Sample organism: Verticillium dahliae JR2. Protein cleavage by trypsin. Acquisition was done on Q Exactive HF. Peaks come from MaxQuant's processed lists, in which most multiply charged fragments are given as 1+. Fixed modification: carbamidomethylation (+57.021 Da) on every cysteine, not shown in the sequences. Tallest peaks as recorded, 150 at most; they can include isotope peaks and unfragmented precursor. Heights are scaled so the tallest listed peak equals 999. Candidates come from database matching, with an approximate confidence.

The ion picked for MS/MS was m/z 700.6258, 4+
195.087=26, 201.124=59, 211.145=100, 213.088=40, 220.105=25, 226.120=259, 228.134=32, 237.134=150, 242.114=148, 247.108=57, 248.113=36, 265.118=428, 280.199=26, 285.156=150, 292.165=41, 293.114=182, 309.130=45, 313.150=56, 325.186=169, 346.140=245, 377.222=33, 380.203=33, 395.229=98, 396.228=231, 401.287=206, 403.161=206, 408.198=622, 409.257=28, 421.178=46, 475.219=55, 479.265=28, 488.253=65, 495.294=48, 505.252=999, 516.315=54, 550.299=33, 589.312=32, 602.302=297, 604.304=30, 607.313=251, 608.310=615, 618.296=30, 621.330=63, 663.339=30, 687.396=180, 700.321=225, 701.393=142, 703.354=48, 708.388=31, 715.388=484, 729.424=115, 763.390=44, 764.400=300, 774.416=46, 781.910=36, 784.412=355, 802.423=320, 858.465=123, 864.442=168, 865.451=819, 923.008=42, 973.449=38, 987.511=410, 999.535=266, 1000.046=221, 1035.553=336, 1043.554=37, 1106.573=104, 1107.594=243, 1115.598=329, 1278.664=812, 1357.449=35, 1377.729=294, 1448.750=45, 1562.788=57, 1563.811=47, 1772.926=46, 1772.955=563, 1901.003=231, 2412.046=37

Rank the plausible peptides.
{"VHGGGPPISPGAPLNAVYKEENVDILR": 0.99}

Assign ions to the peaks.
[(505.252, "b6"), (1278.664, "y10"), (408.198, "b5"), (1772.955, "y15"), (715.388, "b8"), (987.511, "y8"), (784.412, "b9-H2O"), (1115.598, "y9"), (802.423, "b9"), (602.302, "b7"), (1377.729, "y11"), (999.535, "y18++"), (226.120, "int PGA"), (1901.003, "y17"), (401.287, "y3"), (687.396, "a8"), (325.186, "int PLN"), (237.134, "b2"), (285.156, "int NAV"), (242.114, "int SPG"), (858.465, "y7"), (729.424, "y6"), (1106.573, "b13-H2O"), (211.145, "int PI"), (395.229, "int PPIS"), (201.124, "int IS"), (313.150, "int SPGA"), (516.315, "y4"), (495.294, "int PLNAV"), (703.354, "b16-NH3++"), (1448.750, "y12"), (309.130, "int HGGG"), (292.165, "int YK"), (781.910, "y13++"), (550.299, "int PGAPLN"), (380.203, "a5"), (228.134, "int LN"), (195.087, "int HG")]

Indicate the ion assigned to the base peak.
The ion at m/z 505.252 is b6, corresponding to the first 6 residues (VHGGGP), charge 1+.